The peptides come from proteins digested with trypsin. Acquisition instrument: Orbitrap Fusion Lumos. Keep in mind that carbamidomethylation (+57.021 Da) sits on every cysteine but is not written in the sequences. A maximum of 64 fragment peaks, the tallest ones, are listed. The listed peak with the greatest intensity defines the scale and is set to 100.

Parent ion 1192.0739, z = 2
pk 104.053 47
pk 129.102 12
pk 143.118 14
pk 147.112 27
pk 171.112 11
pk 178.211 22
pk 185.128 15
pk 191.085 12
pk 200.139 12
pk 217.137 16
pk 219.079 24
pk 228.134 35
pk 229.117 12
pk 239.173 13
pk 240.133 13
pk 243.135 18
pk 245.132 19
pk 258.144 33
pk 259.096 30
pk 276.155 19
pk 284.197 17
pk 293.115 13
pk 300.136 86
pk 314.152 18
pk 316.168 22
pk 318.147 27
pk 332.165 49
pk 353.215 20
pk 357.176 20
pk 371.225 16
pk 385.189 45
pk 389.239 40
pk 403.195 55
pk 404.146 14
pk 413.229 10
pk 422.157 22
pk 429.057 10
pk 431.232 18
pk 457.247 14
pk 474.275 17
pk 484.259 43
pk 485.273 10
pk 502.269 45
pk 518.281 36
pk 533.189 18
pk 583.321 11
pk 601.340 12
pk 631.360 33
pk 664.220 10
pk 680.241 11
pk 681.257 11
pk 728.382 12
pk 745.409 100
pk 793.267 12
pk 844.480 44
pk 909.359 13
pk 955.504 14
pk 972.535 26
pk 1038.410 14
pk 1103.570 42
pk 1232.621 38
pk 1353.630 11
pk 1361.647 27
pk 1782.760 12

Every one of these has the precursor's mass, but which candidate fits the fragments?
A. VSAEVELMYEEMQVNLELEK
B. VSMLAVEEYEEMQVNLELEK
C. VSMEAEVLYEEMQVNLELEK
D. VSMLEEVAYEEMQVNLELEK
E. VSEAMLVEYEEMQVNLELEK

B - VSMLAVEEYEEMQVNLELEK.

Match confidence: very high
Marked peaks: imm. M = 104.05 | y1-H2O = 129.10 | int. AV-CO = 143.12 | y1 = 147.11 | int. AV = 171.11 | int. LA = 185.13 | int. SM-CO = 191.09 | int. QV-CO = 200.14 | int. ML-CO = 217.14 | int. SM = 219.08 | int. QV = 228.13 | int. VE = 229.12 | int. LE = 243.14 | int. ML = 245.13 | y2-H2O = 258.14 | y2 = 276.16 | int. LAV = 284.20 | int. EY = 293.12 | b3-H2O = 300.14 | int. SML-H2O = 314.15 | int. MLA = 316.17 | b3 = 318.15 | int. SML = 332.17 | int. NLE = 357.18 | y3-H2O = 371.23 | y3 = 389.24 | int. EEY-H2O = 404.15 | int. EEY = 422.16 | b4 = 431.23 | a5 = 474.28 | b5-H2O = 484.26 | b5 = 502.27 | y4 = 518.28 | b6-H2O = 583.32 | b6 = 601.34 | y5 = 631.36 | y6-NH3 = 728.38 | y6 = 745.41 | y7 = 844.48 | y8-NH3 = 955.50 | y8 = 972.54 | y9 = 1103.57 | y10 = 1232.62 | y11 = 1361.65